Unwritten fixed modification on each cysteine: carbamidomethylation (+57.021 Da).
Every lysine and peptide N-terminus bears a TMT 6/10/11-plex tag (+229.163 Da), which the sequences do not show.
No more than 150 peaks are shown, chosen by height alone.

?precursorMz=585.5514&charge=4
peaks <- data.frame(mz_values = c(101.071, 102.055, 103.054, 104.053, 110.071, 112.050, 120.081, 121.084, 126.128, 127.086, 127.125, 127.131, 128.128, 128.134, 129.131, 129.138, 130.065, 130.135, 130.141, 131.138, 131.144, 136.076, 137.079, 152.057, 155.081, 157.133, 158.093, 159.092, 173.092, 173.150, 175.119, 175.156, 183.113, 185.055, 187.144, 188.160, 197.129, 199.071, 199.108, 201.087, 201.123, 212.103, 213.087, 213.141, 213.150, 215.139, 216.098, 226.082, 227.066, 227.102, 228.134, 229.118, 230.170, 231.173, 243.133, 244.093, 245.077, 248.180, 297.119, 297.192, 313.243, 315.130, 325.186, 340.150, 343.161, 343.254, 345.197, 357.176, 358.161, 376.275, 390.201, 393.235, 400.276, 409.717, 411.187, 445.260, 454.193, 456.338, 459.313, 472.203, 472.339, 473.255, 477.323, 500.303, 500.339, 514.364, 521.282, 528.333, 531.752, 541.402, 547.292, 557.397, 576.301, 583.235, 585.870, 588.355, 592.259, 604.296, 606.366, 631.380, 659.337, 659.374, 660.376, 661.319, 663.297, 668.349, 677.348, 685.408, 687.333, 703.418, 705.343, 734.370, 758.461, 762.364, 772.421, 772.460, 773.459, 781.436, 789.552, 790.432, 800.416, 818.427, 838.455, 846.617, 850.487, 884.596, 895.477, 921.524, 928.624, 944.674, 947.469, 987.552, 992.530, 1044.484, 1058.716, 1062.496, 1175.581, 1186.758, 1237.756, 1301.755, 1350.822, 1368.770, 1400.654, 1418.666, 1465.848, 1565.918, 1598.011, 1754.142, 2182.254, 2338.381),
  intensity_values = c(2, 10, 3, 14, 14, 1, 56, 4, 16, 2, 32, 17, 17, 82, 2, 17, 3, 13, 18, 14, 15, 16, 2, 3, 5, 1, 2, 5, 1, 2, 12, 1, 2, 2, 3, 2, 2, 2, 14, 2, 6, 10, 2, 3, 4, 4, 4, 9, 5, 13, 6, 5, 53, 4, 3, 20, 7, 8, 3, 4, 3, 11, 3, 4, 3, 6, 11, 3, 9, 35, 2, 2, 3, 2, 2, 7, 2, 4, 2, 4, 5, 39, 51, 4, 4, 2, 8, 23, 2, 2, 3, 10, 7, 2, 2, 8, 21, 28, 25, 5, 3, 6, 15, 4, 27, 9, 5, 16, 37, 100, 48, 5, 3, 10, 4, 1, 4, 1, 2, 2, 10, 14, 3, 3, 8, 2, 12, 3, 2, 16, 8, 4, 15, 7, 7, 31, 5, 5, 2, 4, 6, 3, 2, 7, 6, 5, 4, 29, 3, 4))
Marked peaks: 376.275: y1, 477.323: y2, 606.366: y3, 703.418: y4, 850.487: y5, 921.524: y6, 345.197: b1, 473.255: b2, 604.296: b3, 705.343: b4, 818.427: b5, 947.469: b6, 1062.496: b7, 1175.581: b8, 1418.666: b10, 459.313: y2-H2O, 588.355: y3-H2O, 685.408: y4-H2O, 687.333: b4-H2O, 800.416: b5-H2O, 1044.484: b7-H2O, 1400.654: b10-H2O, 445.260: a2, 576.301: a3, 677.348: a4, 790.432: a5, 173.092: EA-CO internal, 187.144: TI-CO internal, 197.129: TI-H2O internal, 199.108: PE-CO internal, 201.087: EA internal, 201.123: DL-CO internal, 215.139: TI internal, 216.098: NE-CO internal, 226.082: NE-H2O internal, 227.066: ED-H2O internal, 227.102: PE internal, 228.134: LN internal, 229.118: DL internal, 243.133: IE internal, 244.093: NE internal, 245.077: ED internal, 297.119: NEA-H2O internal, 315.130: NEA internal, 340.150: IED-H2O internal, 343.161: DLN internal, 357.176: LNE internal, 358.161: IED internal, 472.203: EDLN internal, 101.071: immonium Q, 102.055: immonium E, 104.053: immonium M, 120.081: immonium F, 230.170: whole tag, 126.128: reporter, 127.125: reporter, 127.131: reporter, 128.128: reporter, 128.134: reporter, 129.131: reporter, 129.138: reporter, 130.135: reporter, 130.141: reporter, 131.138: reporter, 131.144: reporter, 121.084: immonium F+i, 231.173: whole tag+i
Top hit: DQMTIEDLNEAFPETK
Estimated confidence: 99%
Could also be: -
Molecular formula: C96[13C]8H165N21[15N]2O35S | Monoisotopic mass: 2338.1768 Da | Intensity explained: 69% | Backbone bonds with an ion: 14 of 15 | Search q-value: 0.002 | Precursor neutral mass: 2338.176 Da | Peptide ends: one end was not made by the enzyme

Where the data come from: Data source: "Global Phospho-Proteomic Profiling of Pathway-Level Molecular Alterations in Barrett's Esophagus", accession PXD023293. Sampled organism(s): Homo sapiens. Sample conditions: material: esophageal biopsy; multiplexed: Barrett's esophagus, paired adjacent normal and non-Barrett's control biopsies. The protease here was trypsin. The data come from Q Exactive HF-X. Peaks come from MaxQuant's processed lists, in which most multiply charged fragments are given as 1+.